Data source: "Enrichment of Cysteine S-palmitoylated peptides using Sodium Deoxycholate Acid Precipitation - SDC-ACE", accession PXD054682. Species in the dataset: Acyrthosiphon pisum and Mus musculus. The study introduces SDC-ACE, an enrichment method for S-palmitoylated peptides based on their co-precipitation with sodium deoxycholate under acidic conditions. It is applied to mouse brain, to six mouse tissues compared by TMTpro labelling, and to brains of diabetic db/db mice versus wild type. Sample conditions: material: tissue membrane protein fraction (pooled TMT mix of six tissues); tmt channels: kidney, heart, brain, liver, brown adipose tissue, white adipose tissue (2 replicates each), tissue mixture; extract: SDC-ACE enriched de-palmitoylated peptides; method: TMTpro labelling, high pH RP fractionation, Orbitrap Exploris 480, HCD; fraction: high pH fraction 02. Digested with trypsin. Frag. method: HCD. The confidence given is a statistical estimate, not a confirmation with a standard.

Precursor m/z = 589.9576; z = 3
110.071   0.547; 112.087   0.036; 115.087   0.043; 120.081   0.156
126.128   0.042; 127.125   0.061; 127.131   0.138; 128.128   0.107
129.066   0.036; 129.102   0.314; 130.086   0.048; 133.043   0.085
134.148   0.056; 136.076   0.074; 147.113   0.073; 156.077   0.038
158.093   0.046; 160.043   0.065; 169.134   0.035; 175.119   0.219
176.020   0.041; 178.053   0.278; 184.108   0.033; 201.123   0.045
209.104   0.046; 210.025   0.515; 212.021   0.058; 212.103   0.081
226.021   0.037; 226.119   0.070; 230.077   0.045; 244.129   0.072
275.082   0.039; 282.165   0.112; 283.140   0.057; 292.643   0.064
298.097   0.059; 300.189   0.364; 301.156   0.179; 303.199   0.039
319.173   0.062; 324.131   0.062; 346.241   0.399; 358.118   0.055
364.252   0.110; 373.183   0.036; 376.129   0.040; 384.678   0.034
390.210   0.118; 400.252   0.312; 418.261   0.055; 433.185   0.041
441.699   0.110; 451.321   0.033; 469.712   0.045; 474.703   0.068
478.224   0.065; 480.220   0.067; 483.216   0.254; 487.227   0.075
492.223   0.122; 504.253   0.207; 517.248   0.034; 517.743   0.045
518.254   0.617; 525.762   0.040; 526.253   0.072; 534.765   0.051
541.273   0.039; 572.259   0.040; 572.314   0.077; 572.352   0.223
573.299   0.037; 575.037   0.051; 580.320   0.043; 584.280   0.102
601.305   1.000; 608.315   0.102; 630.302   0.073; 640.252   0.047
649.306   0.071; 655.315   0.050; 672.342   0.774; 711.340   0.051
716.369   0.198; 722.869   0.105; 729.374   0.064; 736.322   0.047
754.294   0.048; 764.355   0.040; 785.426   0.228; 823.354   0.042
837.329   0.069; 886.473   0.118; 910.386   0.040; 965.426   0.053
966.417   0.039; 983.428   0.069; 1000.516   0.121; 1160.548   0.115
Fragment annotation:
ion	m/z
y(1) +R	175.119
y(3) +GS	319.173
y(4) +A	390.210
y(5) +N	504.253
y(6) +P	601.305
y(6)^2	301.156
y(7) +A	672.342
y(8) +I	785.426
y(9) +T	886.473
y(10) +N	1000.516
y(11) +C[+57.0215]	1160.548
y(12)^2 +H	649.306
b(2) +KN[+0.9840]	244.129
b(5) +NIH	608.315
b(6)^2 +C[+57.0215]	384.678
b(7)^2 +N	441.699
b(8) +T	983.428
b(8)^2	492.223
b(10)^2 +IA	584.280
y(1)-17	158.093
y(4)-17	373.183
y(5)-17	487.227
y(6)-17^2	292.643
y(7)-17	655.315
y(11)-17^2	572.259
b(2)-18	226.119
b(7)-17^2	433.185
b(8)-18	965.426
b(8)-17	966.417
b(8)-18^2	483.216
a(5)	580.320
internal AG	129.066
internal PN-28	184.108
internal PN	212.103
internal N[+0.9840]N	230.077
internal C[+57.0215]N	275.082
internal APN	283.140
internal HC[+57.0215]	298.097
internal C[+57.0215]NT-18	358.118
internal C[+57.0215]NT	376.129
internal N[+0.9840]NIH	480.220
Imm-H	110.071
Imm-R-17	112.087
Imm-C(cam)	133.043
Ranking:
1. KN[+0.9840]NIHC[+57.0215]NTIAPNAGSR, 0.75
2. KNN[+0.9840]IHC[+57.0215]NTIAPNAGSR, 0.20
Localization is not certain.
Organism: Mus musculus